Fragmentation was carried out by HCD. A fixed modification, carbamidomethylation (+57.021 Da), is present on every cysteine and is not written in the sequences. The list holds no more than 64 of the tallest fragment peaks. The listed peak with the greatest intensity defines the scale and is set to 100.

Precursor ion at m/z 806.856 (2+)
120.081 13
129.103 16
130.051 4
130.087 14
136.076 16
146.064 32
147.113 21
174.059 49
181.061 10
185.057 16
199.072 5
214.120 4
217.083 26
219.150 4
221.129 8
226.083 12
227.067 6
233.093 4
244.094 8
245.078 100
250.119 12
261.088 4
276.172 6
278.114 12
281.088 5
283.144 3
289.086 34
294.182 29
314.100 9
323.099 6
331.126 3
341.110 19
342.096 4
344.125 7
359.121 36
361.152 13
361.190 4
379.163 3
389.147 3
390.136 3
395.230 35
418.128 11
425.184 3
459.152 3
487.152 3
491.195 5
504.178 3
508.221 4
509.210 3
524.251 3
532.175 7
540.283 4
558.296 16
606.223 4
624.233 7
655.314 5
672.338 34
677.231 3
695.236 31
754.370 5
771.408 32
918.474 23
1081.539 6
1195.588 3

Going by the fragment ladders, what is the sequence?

Charge 2+ and m/z 806.856 put the neutral mass of the precursor at 1611.697 Da.

Stepping through the y ions from the C-terminus, beginning from water plus a proton (19.018):
y1 147.113: +128.095 = K
y2 294.182: +147.069 = F
y3 395.230: +101.048 = T
y4 558.296: +163.066 = Y
y5 672.338: +114.042 = N
y6 771.408: +99.070 = V
y7 918.474: +147.066 = F
y8 1081.539: +163.065 = Y
y9 1195.588: +114.049 = N
Spacing between the final y ion and MH+: 417.12 = a gap that this step does not resolve

Beginning at a proton (1.007), read the b ions from the N-terminus:
b1 174.059: +173.052 = M with the terminal +42.01
b2 289.086: +115.027 = D
b3 418.128: +129.042 = E
b4 532.175: +114.047 = N
b5 695.236: +163.061 = Y

The matched peptide is [Acetyl]-MDENYFVNYTFK, calculated mass 1611.692 Da.

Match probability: 0.99
Peak annotations:
imm F	120.081
y(1)-H2O	129.103
y(1)-NH3	130.087
imm Y	136.076
a(1)	146.064
y(1)	147.113
b(1)	174.059
int(VN)	214.120
int(DE-CO)	217.083
int(EN-H2O)	226.083
int(DE-H2O)	227.067
int(EN)	244.094
int(DE)	245.078
int(NY-CO)	250.119
a(2)	261.088
y(2)-H2O	276.172
int(NY)	278.114
b(2)	289.086
y(2)	294.182
int(DEN-H2O)	341.110
int(DEN)	359.121
int(NYT-H2O)	361.152
int(FVN)	361.190
int(NYT)	379.163
a(3)	390.136
y(3)	395.230
b(3)	418.128
int(NYF)	425.184
a(4)	504.178
int(NYFV)	524.251
b(4)	532.175
y(4)-H2O	540.283
y(4)	558.296
y(5)-NH3	655.314
y(5)	672.338
b(5)-H2O	677.231
b(5)	695.236
y(6)	771.408
y(7)	918.474
y(8)	1081.539
y(9)	1195.588